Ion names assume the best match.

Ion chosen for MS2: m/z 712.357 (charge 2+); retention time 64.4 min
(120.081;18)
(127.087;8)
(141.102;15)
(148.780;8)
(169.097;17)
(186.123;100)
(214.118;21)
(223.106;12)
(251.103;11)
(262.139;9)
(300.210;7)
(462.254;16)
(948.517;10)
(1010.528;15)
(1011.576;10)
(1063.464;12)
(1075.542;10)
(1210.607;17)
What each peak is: 120.081 -> F immonium, 186.123 -> a2, 214.118 -> b2, 262.139 -> y2, 462.254 -> y4, 948.517 -> y9, 1210.607 -> y11
Peptide call: NVFDSTGIQSLDK (confidence 0.90)
Molecular formula: C61H98N16O23
Theoretical neutral mass: 1422.6991 Da
Bonds covered: 4 of 12
Protein match: Oxidoreductase, pyridine nucleotide-disulfide, class I (SPD_1415, A0A0H2ZMK9)
Position in protein: 143-155
Protein's organism: Streptococcus pneumoniae
Order taken from the database: N1-V2, F3-D4, S5-Q9, S10-L11, D12-K13

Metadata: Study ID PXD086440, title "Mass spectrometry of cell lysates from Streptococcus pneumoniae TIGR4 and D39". Species listed for the study: Streptococcus pneumoniae TIGR4 and Streptococcus pneumoniae D39. Filtered lysates separated on Superdex 75 SEC; fractions 4-5 concentrated (10 kDa cutoff), run on 12% SDS-PAGE, Coomassie-stained bands excised and trypsin-digested; LC-MS/MS on Q Exactive HF. The sample: strain: D39; genotype: wild type; material: cell lysate; extract: size-exclusion fractions 4-5, >10 kDa, SDS-PAGE band. Digested with trypsin. Run on Q Exactive HF.